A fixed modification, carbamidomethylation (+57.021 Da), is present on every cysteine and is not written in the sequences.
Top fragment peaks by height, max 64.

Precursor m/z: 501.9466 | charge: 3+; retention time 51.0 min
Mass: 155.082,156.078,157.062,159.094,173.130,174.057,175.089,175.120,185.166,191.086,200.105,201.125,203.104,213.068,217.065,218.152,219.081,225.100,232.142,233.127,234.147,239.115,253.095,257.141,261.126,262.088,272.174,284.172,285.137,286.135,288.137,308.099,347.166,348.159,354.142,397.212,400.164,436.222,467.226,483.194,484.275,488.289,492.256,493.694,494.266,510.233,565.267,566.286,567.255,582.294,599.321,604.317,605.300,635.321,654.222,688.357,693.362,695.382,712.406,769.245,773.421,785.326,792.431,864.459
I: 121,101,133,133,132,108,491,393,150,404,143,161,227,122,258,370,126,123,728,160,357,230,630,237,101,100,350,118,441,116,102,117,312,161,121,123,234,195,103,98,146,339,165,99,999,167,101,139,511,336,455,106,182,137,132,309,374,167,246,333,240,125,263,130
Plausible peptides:
- KIDNQLVAQPYSK: 99%
Precursor mass error: +5.8 ppm
Explained intensity: 25%
Protein's organism: Bombyx mori
Peak assignments:
y2	234.147
int PYS	348.159
y3	397.212
y4	494.266
b5-NH3	582.294
b5	599.321
y5-H2O	604.317
y5-NH3	605.300
y6	693.362
b6-NH3	695.382
b6	712.406
y7	792.431

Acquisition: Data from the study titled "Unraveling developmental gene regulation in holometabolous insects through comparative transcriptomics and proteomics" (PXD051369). The sample under study is from Bombyx mori. Sample details: material: whole animal; time: egg, freshly laid (white); stage: egg. Cleaved with trypsin. Which instrument and fragmentation? Orbitrap Exploris 480 and HCD.